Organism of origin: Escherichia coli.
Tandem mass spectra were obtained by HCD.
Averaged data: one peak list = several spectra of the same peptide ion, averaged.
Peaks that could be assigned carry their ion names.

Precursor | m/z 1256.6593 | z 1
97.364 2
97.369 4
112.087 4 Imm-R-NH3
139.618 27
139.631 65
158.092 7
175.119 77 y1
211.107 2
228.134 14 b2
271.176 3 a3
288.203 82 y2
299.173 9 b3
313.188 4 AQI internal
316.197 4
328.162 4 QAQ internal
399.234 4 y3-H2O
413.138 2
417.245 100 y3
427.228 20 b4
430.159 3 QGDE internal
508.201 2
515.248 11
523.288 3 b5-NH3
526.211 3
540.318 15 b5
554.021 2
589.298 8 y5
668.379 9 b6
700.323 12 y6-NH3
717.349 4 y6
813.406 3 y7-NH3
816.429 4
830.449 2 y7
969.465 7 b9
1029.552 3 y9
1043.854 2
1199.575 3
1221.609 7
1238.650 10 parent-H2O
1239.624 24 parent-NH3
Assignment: VQAQIQGDEIR
Confidence in the match: confident, 99%
Mods: none | Elemental formula: C52H89N17O19 | Share of listed intensity explained: 74% | Protein match: Nucleotide-binding protein YajQ (yajQ, P0A8E7) | Protein positions: 121-131